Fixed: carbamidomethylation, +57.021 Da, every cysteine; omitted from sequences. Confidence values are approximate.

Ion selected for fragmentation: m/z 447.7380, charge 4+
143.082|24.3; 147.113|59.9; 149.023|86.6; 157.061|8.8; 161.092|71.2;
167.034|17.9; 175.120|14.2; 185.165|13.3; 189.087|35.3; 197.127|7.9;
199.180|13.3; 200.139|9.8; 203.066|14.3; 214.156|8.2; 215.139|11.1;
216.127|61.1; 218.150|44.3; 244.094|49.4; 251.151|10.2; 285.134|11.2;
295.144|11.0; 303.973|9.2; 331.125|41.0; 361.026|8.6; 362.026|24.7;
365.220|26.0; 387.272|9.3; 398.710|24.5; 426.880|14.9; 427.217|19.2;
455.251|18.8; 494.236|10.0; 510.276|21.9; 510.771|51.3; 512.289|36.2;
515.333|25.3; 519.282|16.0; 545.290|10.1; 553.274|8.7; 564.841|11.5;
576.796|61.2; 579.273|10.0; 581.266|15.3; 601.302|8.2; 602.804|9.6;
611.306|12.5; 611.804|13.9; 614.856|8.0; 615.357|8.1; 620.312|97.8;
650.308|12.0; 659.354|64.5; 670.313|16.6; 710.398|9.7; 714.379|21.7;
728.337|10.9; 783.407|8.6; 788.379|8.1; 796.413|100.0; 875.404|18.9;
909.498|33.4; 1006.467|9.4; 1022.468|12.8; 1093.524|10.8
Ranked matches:
1. VLEEIDEHIGELVHR, 0.90
PTMs: none; Theoretical neutral mass: 1786.9214 Da; Error: +0.9 ppm; From protein: Bis(5'-adenosyl)-triphosphatase ENPP4 (ENPP4, A2VDP5); Position in protein: 206-220; Species: Bos taurus; Precursor neutral mass: 1786.923 Da; Order not fixed by the main ion series: V1-L2, E7-I9, G10-H14
Assigned peaks: 175.120 = y(1) +R, 710.398 = y(6), 545.290 = y(9) 2+ +EHI, 602.804 = y(10) 2+ +D, 659.354 = y(11) 2+ +I, 788.379 = y(13) 2+ +EE, 185.165 = a(2)
Further peaks fit a co-eluting peptide: TSDQIHFFFAK, 3+, precursor 447.56. Ions: 147.113 = y(1), 189.087 = b(2), 218.150 = y(2), 365.220 = y(3), 512.289 = y(4), 796.413 = y(6), 909.498 = y(7)

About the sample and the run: The specimen is from Bos taurus. Sample details: material: testes parenchyma. The protein sample was treated with trypsin for digestion. Acquired on Q Exactive with HCD.